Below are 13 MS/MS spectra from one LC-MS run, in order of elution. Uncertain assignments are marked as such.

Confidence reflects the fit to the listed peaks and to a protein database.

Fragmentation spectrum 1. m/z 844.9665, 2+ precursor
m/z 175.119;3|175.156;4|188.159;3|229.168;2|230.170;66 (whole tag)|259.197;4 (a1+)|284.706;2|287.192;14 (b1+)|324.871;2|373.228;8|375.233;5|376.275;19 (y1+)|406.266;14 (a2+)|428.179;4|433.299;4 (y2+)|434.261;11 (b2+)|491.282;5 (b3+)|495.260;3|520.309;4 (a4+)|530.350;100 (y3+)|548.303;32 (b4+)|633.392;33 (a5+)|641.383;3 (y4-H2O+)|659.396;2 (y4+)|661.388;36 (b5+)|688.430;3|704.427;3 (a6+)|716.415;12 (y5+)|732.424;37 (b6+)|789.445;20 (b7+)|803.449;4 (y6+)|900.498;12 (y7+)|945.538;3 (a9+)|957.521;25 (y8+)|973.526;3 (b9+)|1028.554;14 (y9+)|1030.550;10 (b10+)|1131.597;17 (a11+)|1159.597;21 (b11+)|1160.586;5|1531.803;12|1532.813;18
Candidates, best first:
* (+229.16)-GFGGLAGPSGEPGK(+229.16), almost certain, 99%
Mods: a TMT 6/10/11-plex tag on the N-terminus and a TMT 6/10/11-plex tag on K14
Bonds covered: 13 of 13
Protein's organism: Danio rerio
Observed mass: 1687.918 Da

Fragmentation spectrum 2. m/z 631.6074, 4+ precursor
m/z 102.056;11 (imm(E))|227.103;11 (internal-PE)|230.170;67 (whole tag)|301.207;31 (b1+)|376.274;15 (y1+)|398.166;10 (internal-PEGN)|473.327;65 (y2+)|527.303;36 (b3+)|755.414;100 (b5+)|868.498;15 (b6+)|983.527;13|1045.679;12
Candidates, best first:
* (+229.16)-APELDIEAPEGNIK(+229.16)DPK(+229.16), highly likely, 90%
Mods: a TMT 6/10/11-plex tag on the N-terminus, a TMT 6/10/11-plex tag on K14 and a TMT 6/10/11-plex tag on K17
Bonds covered: 6 of 16
Protein's organism: Danio rerio
Observed mass: 2522.400 Da

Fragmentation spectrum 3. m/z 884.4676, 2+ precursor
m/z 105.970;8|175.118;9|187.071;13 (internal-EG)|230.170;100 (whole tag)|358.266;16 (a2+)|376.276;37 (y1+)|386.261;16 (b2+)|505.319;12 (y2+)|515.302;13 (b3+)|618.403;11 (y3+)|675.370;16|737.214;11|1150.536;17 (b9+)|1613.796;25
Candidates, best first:
* (+229.16)-GVEGMNFADIEK(+229.16), highly likely, 90%
Mods: a TMT 6/10/11-plex tag on the N-terminus and a TMT 6/10/11-plex tag on K12
Bonds covered: 5 of 11
Protein's organism: Danio rerio
Observed mass: 1766.921 Da

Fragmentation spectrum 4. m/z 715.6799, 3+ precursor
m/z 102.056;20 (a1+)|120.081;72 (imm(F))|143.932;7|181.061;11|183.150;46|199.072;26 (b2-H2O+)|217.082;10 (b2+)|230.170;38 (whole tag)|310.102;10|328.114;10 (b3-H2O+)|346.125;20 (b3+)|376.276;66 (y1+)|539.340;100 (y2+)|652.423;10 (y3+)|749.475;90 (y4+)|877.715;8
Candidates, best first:
* (+42.01)-SSEMQNDSSAGFLPIYK(+229.16), highly likely, 90%
Mods: acetylation on the N-terminus and a TMT 6/10/11-plex tag on K17
Bonds covered: 6 of 16
Protein's organism: Danio rerio
Observed mass: 2144.018 Da

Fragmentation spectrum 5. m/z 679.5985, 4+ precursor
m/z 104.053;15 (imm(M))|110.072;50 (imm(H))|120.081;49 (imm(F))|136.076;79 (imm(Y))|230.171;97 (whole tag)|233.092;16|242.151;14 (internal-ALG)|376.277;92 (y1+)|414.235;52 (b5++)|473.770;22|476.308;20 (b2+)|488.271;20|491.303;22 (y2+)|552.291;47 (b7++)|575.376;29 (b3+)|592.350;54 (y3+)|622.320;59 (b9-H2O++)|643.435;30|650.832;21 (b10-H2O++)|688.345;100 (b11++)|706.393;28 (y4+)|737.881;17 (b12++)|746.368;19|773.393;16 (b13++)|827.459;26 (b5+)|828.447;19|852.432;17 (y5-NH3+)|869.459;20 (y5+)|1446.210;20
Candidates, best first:
* (+229.16)-FVVHDFEGTGGVALGMYNTDK(+229.16), almost certain, 99%
Mods: a TMT 6/10/11-plex tag on the N-terminus and a TMT 6/10/11-plex tag on K21
Bonds covered: 12 of 20
Protein's organism: Danio rerio
Observed mass: 2714.365 Da

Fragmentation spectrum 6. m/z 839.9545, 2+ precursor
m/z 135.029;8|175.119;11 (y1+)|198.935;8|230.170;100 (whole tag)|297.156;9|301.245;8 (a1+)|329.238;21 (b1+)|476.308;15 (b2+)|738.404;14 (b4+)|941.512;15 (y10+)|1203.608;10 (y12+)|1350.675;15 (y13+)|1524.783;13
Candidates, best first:
* (+229.16)-VFFDLTAGGNPVGR, highly likely, 90%
Mods: a TMT 6/10/11-plex tag on the N-terminus
Bonds covered: 4 of 13
Protein's organism: Danio rerio
Observed mass: 1677.894 Da

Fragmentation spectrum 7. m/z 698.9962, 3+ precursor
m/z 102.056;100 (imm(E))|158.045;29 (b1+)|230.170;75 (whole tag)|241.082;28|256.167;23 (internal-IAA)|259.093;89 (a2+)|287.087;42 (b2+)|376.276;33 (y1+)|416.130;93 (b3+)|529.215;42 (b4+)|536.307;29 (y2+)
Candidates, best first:
* (+42.01)-DEEIAALVVDNGSGM(+15.99)C(+57.02)K(+229.16), highly likely, 90%
Mods: acetylation on the N-terminus, oxidation on M15, carbamidomethylation on C16 and a TMT 6/10/11-plex tag on K17
Bonds covered: 6 of 16
Protein's organism: Danio rerio
Observed mass: 2093.967 Da

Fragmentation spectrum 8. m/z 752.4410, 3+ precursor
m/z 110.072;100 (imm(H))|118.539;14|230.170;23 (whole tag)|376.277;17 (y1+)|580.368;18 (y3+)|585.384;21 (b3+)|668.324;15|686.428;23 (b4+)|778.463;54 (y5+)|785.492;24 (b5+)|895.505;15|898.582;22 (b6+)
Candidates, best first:
* (+229.16)-EILTVLQSVHQPTGFK(+229.16), highly likely, 90%
Mods: a TMT 6/10/11-plex tag on the N-terminus and a TMT 6/10/11-plex tag on K16
Bonds covered: 7 of 15
Protein's organism: Danio rerio
Observed mass: 2254.301 Da

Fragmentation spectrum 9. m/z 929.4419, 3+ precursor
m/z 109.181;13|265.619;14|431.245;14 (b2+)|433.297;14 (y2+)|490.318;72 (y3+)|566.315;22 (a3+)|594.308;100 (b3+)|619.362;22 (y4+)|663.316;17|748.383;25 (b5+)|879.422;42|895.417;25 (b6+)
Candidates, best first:
* (+229.16)-NSYPGM(+15.99)ITDTMFC(+57.02)AGYLEGGK(+229.16), about even, 60%
* (+229.16)-NSYPGMITDTM(+15.99)FC(+57.02)AGYLEGGK(+229.16), less likely, 25%
Same sequence; the site is what is uncertain.
Observed mass: 2785.304 Da

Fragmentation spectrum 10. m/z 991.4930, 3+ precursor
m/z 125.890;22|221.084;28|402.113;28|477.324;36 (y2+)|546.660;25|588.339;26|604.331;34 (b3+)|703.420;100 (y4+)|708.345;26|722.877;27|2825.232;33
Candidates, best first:
* (+229.16)-NM(+15.99)IPFDQMTIEDLNNTFPETK(+229.16), less likely, 30%
* (+229.16)-NMIPFDQM(+15.99)TIEDLNNTFPETK(+229.16), less likely, 30%
* none of these, about even, 40%
Same sequence; the site is what is uncertain.
Observed mass: 2971.457 Da

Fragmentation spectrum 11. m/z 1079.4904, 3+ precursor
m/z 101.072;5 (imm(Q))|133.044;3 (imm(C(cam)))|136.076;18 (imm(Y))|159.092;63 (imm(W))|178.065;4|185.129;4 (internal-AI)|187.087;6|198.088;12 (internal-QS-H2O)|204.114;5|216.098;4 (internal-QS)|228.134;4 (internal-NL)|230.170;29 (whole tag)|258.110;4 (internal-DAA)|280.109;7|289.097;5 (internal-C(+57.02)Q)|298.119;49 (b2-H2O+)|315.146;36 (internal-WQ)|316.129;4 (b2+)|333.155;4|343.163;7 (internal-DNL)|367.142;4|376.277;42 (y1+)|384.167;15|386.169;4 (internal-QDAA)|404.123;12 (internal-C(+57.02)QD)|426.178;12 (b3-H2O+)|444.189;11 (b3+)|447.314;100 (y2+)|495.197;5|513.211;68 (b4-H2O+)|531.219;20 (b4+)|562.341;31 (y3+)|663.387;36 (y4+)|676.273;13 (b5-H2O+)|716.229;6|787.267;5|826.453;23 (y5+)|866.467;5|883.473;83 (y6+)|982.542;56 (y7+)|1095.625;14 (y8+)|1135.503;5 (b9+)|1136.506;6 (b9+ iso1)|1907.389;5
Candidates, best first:
* (+42.01)-SWQSYVDNLMADGSC(+57.02)QDAAIVGYTDAK(+229.16), highly likely, 90%
Mods: acetylation on the N-terminus, carbamidomethylation on C15 and a TMT 6/10/11-plex tag on K27
Bonds covered: 12 of 26
Protein's organism: Danio rerio
Observed mass: 3235.449 Da

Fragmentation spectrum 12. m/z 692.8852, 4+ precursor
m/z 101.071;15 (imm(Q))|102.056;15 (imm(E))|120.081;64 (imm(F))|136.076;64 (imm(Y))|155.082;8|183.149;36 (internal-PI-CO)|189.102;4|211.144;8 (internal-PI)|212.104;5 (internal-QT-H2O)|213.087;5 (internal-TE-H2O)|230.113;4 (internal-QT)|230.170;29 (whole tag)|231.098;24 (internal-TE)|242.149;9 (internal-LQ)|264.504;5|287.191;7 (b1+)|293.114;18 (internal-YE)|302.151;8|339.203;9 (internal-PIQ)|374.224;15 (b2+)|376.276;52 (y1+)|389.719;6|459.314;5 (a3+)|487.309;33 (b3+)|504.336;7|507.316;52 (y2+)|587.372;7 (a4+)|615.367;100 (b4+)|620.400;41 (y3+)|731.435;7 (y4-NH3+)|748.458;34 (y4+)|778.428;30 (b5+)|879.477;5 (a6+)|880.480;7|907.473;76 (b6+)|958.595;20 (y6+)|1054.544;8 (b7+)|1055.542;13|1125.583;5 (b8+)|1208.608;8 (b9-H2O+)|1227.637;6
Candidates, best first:
* (+229.16)-GSLQYEFATEILQTPIQLMK(+229.16), about even, 50%
* (+229.16)-GSLQYEFATEILQTPLQLMK(+229.16), about even, 50%
The I/L forms fit the peaks equally well.
Observed mass: 2767.512 Da

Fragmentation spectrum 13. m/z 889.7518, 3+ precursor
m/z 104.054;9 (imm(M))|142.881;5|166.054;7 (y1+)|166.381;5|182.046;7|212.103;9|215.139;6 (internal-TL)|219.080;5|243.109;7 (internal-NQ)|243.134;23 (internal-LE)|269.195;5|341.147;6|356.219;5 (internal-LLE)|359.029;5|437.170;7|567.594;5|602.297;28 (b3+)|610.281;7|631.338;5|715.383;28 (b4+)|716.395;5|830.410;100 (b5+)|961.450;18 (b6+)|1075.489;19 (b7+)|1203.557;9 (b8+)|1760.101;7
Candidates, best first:
* (+229.16)-EENLDMNQMLEQTLLELNNM(+15.99), about even, 55%
* (+229.16)-EENLDMNQM(+15.99)LEQTLLELNNM, less likely, 35%
Same sequence; the site is what is uncertain.
Protein's organism: Danio rerio
Observed mass: 2666.234 Da

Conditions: The sample under study is from Danio rerio. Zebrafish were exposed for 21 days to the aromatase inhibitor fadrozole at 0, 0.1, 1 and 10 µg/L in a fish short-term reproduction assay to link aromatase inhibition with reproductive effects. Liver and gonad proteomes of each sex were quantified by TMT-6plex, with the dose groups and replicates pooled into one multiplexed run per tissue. Conditions of this sample: material: testis; time: 21 days exposure. Enzyme: trypsin. Spectrometer: Q Exactive.